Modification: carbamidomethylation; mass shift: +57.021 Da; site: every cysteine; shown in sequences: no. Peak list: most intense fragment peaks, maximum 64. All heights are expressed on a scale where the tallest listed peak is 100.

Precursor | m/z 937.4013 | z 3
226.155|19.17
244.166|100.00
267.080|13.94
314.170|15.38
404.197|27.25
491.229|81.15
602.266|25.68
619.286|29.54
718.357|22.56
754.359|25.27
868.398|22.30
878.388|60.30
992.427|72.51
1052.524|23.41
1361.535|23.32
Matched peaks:
* 244.166 = y2
* 404.197 = y3
* 491.229 = y4
* 619.286 = y5
* 718.357 = y6
* 878.388 = y7
* 992.427 = y8
* 314.170 = b3
* 226.155 = y2-H2O
* 602.266 = y5-NH3
Shortlist:
1. LEALMDEGGLQDCGNSQNCVQSCPK (90%)
Modifications: only the fixed ones | Precursor error: +1.6 ppm | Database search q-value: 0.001 | Source protein: succinate dehydrogenase (sdhB, A0A857HKX3) | Species: Bacillus subtilis | Order not shown by the fragments: L1-A3, L4-Q17, P24-K25

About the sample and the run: The sample comes from Bacillus subtilis. Experimental condition: extract: phosphopeptide enrichment. The proteins underwent trypsin digestion. Instrument | TripleTOF 5600.